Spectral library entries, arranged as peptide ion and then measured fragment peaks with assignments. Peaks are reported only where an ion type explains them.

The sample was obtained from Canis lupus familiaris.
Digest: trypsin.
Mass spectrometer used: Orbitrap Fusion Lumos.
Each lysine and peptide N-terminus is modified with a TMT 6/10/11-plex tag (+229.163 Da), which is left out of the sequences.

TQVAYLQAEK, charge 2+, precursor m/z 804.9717
230.170 100 cleaved tag
303.223 13 a1
331.218 32 b1
376.276 45 y1
431.283 13 a2
441.265 10 b2-H2O
459.276 60 b2
505.317 12 y2
530.351 19 a3
558.345 34 b3
576.356 32 y3
601.387 11 a4
629.382 58 b4
687.387 13 y4-NH3
704.414 30 y4
764.448 11 a5
792.446 59 b5
817.500 26 y5
905.529 27 b6
980.561 24 y6
1033.588 28 b7
1051.599 33 y7
1104.625 8 b8
1150.662 10 y8
1233.661 7 b9
Estimated confidence: 99%

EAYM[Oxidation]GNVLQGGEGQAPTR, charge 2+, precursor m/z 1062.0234
175.119 6 y1
230.170 16 cleaved tag
331.218 15 a1
356.193 13 y3-NH3
359.213 26 b1
373.220 8 y3
402.255 6 a2
430.250 17 b2
444.258 4 y4
565.318 32 a3
593.313 23 b3
629.336 18 y6
676.353 8 b4-CH4SO
733.368 4 b5-CH4SO
847.417 14 b6-CH4SO
872.426 14 y9
946.487 11 b7-CH4SO
1000.480 7 y10
1030.027 100 prec-CH4SO++
1059.561 9 b8-CH4SO
1113.564 16 y11
1187.623 9 b9-CH4SO
1326.676 4 y13
1366.674 5 y14-NH3
1383.698 26 y14
1466.733 14 y15-CH4SO
1629.791 10 y16-CH4SO
1700.844 12 y17-CH4SO
Estimated confidence: 99%

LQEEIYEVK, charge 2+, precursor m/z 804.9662
230.170 100 cleaved tag
315.259 15 a1
343.255 33 b1
376.276 70 y1
471.313 15 b2
475.345 23 y2
600.359 15 b3
604.388 17 y3
729.400 50 b4
767.451 19 y4
842.484 15 b5
880.540 14 y5
1134.593 25 b7
1266.688 11 y8
Estimated confidence: 99%